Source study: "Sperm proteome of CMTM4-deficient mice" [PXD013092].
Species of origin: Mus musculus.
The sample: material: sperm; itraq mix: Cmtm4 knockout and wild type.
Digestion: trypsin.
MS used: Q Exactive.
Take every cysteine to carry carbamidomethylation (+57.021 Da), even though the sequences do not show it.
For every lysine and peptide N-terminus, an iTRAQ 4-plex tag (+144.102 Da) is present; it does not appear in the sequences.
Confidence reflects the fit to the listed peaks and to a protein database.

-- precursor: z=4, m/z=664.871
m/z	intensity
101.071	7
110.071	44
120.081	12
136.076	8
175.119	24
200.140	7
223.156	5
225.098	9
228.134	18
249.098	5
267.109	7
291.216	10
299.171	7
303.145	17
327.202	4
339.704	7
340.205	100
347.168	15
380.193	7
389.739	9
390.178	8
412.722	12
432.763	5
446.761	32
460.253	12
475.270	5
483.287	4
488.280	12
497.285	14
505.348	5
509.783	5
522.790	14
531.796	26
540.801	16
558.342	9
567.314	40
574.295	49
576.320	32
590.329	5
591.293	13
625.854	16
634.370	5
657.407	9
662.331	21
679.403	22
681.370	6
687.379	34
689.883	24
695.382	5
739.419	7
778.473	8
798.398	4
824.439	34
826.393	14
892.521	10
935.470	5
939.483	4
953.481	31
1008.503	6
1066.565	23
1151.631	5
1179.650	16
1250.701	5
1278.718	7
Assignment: KFDVNTSAVQVLIEHIGNLDR, near certain
Modifications: only the fixed ones
Formula: C112[13C]6H194N32[15N]2O35
Matched intensity: 78%
Cleavages seen: 15 of 20
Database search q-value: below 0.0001
Peak labels: {"101.07": "Q immonium", "110.07": "H immonium", "120.08": "F immonium", "175.12": "y_1", "200.14": "int VQ-CO", "228.13": "int VQ", "249.10": "int EH-H2O", "267.11": "int EH", "299.17": "int AVQ", "327.20": "int VQV", "340.21": "b_3++", "380.19": "int IEH", "389.74": "b_4++", "412.72": "y_7++", "446.76": "b_5++", "488.28": "b_6-H2O++", "497.29": "b_6++", "531.80": "b_7-H2O++", "540.80": "b_7++", "567.31": "b_8-H2O++", "574.30": "y_5", "576.32": "b_8++", "590.33": "y_10++", "625.85": "b_9++", "679.40": "b_3", "681.37": "b_10-NH3++", "687.38": "y_6", "689.88": "b_10++", "695.38": "y_12-NH3++", "739.42": "b_11++", "778.47": "b_4", "824.44": "y_7", "892.52": "b_5", "935.47": "y_8-H2O", "953.48": "y_8", "1066.57": "y_9", "1151.63": "b_8", "1179.65": "y_10", "1250.70": "b_9", "1278.72": "y_11"}